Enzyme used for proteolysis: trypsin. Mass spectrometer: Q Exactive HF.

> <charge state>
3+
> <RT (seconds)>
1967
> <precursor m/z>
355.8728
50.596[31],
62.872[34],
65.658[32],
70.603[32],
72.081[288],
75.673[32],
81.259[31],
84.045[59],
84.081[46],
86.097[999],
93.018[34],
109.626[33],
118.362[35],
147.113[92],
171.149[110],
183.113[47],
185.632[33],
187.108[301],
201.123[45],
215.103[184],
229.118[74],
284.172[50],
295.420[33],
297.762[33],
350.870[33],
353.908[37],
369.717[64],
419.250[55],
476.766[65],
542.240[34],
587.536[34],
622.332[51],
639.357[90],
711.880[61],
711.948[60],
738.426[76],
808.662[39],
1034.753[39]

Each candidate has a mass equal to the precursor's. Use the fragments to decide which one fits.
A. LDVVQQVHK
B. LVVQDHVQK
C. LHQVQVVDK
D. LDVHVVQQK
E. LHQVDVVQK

LDVVQQVHK, listed as A. b and y ions with a match: 8 for A, 2 for B, 2 for C, 6 for D and 2 for E.

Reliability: almost certain
Explained peaks:
- 72.081: immonium V
- 84.045: immonium Q-NH3
- 84.081: immonium K-NH3
- 86.097: immonium L/I
- 147.113: y1
- 187.108: DV-CO internal
- 201.123: a2
- 215.103: DV internal
- 229.118: b2
- 284.172: y2
- 369.717: y6++
- 419.250: y7++
- 476.766: y8++
- 622.332: y5-NH3
- 639.357: y5
- 738.426: y6